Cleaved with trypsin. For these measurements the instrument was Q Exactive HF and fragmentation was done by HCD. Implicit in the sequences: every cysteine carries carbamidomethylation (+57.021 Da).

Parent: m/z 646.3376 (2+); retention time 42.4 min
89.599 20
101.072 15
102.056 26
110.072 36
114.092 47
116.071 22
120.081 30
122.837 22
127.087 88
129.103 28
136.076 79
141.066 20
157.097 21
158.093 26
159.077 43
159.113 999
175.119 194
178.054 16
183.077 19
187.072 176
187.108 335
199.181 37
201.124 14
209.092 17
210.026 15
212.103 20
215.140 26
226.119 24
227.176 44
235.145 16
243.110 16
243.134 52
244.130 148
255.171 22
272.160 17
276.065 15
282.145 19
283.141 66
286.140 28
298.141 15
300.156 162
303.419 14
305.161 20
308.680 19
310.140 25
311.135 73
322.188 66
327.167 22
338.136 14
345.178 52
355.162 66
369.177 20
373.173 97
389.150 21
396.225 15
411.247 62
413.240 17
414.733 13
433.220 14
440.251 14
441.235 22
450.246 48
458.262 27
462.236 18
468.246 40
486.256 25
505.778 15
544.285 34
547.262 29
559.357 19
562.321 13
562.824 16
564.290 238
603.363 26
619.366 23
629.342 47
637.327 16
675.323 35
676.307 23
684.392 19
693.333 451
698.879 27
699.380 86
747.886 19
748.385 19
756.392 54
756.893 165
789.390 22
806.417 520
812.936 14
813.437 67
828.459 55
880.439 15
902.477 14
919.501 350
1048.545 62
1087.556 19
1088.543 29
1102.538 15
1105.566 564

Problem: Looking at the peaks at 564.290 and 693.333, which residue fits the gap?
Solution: The distance between the peaks is 129.043, which fits the residue mass of glutamate (E), 129.043.

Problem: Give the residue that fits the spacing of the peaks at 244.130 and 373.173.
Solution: Delta = 129.043; match: glutamate (E) (residue mass 129.043).

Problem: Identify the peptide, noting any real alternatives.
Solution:
- SVGELLENQFR	confident

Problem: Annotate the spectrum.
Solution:
101.07	immonium Q
102.06	immonium E
120.08	immonium F
129.10	internal-VG-CO
157.10	internal-VG
158.09	y1-NH3
159.08	internal-GE-CO
159.11	a2
175.12	y1
187.07	internal-GE
187.11	b2
199.18	internal-LL-CO
215.14	internal-EL-CO
226.12	b3-H2O
227.18	internal-LL
243.11	internal-NQ
243.13	internal-EL
244.13	b3
282.15	internal-GEL-H2O
286.14	internal-VGE
300.16	internal-GEL
305.16	y2-NH3
322.19	y2
345.18	a4
355.16	b4-H2O
373.17	b4
413.24	internal-GELL
433.22	y3-NH3
450.25	y3
458.26	a5
468.25	b5-H2O
486.26	b5
544.29	y9-H2O^2
547.26	y4-NH3
564.29	y4
637.33	p-H2O^2
675.32	y5-H2O
676.31	y5-NH3
693.33	y5
789.39	y6-NH3
806.42	y6
902.48	y7-NH3
919.50	y7
1048.55	y8
1087.56	y9-H2O
1088.54	y9-NH3
1105.57	y9

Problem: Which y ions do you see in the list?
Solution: y1, y2, y3, y4, y5, y6, y7, y8 and y9.